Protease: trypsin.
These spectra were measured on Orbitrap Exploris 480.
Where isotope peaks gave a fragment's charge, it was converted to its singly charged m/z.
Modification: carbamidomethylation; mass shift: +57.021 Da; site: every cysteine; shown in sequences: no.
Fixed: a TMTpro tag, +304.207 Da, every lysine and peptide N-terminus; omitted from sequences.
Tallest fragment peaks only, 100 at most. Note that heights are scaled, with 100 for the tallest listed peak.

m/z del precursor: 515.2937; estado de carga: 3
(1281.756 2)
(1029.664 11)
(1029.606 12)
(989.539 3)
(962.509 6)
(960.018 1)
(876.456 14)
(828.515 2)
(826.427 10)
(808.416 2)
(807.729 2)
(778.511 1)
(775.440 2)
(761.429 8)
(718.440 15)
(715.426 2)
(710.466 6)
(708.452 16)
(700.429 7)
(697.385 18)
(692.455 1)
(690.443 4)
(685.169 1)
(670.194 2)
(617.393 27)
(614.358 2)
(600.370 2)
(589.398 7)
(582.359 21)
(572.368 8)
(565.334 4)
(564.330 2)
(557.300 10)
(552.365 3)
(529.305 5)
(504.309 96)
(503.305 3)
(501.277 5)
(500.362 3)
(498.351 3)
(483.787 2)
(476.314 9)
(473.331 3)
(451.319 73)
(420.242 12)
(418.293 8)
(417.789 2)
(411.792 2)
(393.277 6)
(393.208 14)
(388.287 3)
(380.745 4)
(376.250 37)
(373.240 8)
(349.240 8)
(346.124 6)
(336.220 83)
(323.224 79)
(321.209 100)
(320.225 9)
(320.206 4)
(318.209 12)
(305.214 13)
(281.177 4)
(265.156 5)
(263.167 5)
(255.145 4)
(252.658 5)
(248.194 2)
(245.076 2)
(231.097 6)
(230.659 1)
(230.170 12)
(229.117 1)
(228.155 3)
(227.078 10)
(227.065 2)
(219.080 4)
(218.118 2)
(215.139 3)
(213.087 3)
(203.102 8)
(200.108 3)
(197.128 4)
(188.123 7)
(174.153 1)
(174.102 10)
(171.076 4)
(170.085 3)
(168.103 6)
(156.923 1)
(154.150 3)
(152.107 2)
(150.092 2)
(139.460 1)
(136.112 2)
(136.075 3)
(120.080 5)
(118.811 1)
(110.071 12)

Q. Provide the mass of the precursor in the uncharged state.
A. 1542.859 Da, i.e. (m/z − 1.00728) × 3.

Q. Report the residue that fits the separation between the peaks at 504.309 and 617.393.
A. The residue matching the gap of 113.084 is leucine or isoleucine (L/I), residue mass 113.084.

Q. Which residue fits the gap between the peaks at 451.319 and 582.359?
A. Between the peaks lies a gap of 131.040, matching methionine (M), for which the residue mass is 131.040.

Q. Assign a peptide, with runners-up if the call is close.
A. AQITEDMK
Reliability: 99%

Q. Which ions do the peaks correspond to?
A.
mz,ion
305.214,tag ion
346.124,internal TED
376.250,b1
451.319,y1
476.314,a2
504.309,b2
565.334,y2-NH3
582.359,y2
589.398,a3
600.370,b3-NH3
617.393,b3
690.443,a4
697.385,y3
700.429,b4-H2O
718.440,b4
808.416,y4-H2O
826.427,y4
962.509,b6